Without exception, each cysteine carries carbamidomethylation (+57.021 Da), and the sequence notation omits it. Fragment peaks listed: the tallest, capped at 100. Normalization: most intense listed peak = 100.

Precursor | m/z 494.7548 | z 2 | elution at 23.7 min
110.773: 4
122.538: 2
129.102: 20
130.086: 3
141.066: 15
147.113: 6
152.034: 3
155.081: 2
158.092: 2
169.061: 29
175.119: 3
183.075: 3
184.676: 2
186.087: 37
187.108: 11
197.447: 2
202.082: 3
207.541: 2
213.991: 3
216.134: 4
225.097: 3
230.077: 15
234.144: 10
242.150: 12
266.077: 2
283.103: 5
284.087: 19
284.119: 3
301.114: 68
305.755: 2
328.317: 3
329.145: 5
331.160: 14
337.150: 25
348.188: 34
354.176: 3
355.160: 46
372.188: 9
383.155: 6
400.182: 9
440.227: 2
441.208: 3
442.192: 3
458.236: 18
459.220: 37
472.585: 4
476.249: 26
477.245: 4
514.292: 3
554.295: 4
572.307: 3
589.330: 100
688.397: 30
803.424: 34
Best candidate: ANDVIQNSK - near certain, 99%
PTMs: none
Theoretical neutral mass: 987.4985 Da
Bonds covered: 7 of 8
Ions assigned: {"589.330": "y5", "301.114": "b3", "459.220": "y4-NH3", "186.087": "b2", "348.188": "y3", "803.424": "y7", "688.397": "y6", "169.061": "b2-NH3", "476.249": "y4", "129.102": "y1-H2O", "284.087": "b3-NH3", "458.236": "y4-H2O", "230.077": "internal ND", "331.160": "y3-NH3", "242.150": "internal IQ", "234.144": "y2", "372.188": "a4", "400.182": "b4", "383.155": "b4-NH3", "147.113": "y1", "283.103": "b3-H2O", "329.145": "internal NDV", "216.134": "y2-H2O", "572.307": "y5-NH3", "202.082": "internal NS", "130.086": "y1-NH3", "158.092": "a2"}

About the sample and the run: Source species: Homo sapiens. Precursors were fragmented using HCD.